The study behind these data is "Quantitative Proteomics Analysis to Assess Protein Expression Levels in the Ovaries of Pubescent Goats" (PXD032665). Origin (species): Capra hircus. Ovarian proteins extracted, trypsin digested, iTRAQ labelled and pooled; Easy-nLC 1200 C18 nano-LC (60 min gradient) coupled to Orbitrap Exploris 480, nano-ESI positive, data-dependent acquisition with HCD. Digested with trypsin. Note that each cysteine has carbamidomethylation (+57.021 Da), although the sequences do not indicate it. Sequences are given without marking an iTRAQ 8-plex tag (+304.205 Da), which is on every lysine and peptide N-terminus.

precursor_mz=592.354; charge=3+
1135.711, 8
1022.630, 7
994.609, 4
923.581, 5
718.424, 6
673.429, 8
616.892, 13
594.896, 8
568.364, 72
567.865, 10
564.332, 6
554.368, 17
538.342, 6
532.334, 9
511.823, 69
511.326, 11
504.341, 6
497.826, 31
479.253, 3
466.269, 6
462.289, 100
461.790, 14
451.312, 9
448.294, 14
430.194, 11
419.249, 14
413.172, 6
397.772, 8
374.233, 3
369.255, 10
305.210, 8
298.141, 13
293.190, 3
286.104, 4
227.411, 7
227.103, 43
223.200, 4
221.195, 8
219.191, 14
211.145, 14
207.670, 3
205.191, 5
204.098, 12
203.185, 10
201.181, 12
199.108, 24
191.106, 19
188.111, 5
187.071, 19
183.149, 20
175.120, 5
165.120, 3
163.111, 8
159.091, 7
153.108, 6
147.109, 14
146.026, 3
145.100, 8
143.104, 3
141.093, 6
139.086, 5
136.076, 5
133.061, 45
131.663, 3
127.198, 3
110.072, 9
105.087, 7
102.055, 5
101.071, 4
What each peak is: 175.120 = y1, 369.255 = b1 2+, 397.772 = b2 2+, 923.581 = b3, 462.289 = b3 2+, 1022.630 = b4, 511.823 = b4 2+, 1135.711 = b5, 568.364 = b5 2+, 102.055 = imm E, 110.072 = imm H, 305.210 = tag ion
Candidate peptides:
  KGEVIDVHNR	tentative, 55%